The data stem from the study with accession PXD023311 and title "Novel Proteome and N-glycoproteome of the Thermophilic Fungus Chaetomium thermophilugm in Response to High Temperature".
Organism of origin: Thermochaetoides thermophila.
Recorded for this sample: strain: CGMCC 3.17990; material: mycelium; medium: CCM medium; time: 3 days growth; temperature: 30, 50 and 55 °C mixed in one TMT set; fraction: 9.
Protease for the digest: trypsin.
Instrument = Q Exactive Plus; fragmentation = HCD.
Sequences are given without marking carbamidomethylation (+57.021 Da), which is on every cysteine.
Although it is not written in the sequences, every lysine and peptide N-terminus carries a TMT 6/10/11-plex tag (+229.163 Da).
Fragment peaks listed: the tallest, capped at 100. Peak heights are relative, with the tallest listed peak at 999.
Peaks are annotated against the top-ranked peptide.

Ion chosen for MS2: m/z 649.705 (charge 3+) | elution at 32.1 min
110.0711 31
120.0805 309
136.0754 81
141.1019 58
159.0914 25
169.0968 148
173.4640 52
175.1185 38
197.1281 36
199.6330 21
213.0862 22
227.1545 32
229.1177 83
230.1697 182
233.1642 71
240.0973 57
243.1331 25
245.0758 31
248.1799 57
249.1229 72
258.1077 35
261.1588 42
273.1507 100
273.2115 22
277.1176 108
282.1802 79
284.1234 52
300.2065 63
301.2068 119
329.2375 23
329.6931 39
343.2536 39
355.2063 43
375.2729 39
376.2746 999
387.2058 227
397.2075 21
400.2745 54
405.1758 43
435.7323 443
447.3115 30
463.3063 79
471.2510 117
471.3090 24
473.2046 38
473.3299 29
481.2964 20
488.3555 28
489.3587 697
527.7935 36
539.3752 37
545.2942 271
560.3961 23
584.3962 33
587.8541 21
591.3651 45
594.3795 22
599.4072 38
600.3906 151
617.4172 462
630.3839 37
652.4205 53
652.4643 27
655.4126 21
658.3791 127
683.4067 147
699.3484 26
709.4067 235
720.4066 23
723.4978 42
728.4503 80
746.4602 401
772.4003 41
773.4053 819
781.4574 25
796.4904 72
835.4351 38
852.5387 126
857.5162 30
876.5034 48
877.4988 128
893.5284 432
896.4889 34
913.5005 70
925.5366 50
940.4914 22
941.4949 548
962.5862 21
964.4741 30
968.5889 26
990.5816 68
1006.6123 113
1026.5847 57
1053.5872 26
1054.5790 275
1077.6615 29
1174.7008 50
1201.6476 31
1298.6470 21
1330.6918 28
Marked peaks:
120.0805	imm(F)
141.1019	internal-PA-CO
169.0968	internal-PA
213.0862	internal-DP
229.1177	internal-ID
230.1697	tag ion
233.1642	internal-LF-CO
240.0973	internal-EQ-H2O
249.1229	internal-FE-CO
258.1077	internal-EQ
261.1588	internal-LF
273.2115	a1+
277.1176	internal-FE
282.1802	internal-PAL
284.1234	internal-DPA
301.2068	b1+
376.2746	y1+
397.2075	internal-IDPA
405.1758	internal-FEQ
473.2046	internal-PM[Oxidation]ID
481.2964	b3-CH4SO+
489.3587	y2+
545.2942	b3+
587.8541	y8++
594.3795	b4-CH4SO+
599.4072	y3-H2O+
600.3906	y3-NH3+
617.4172	y3+
630.3839	a4+
658.3791	b4+
709.4067	b5-CH4SO+
728.4503	y4-H2O+
746.4602	y4+
773.4053	b5+
876.5034	y5-NH3+
877.4988	b7-CH4SO+
893.5284	y5+
913.5005	a7+
941.4949	b7+
990.5816	b8-CH4SO+
1006.6123	y6+
1026.5847	a8+
1054.5790	b8+
1174.7008	y8+
1201.6476	b9+
1330.6918	b10+
Candidate sequences:
* APM[Oxidation]IDPALFEQLK (0.99)
Molecular formula: C84[13C]8H149N17[15N]2O24S | Bond coverage: 10 of 12 | Source protein: Putative sequence-specific DNA binding protein (CTHT_0052830, G0SDS6) | Observed mass: 1946.093 Da | Stretches of unproven order: P2-M3, P6-A7
Probably mixed in: VAPWLEEDEYLK (3+), giving b2+ 400.2745, y3+ 652.4205, b4+ 683.4067, b5+ 796.4904, y5+ 896.4889, b6+ 925.5366, b9+ 1298.6470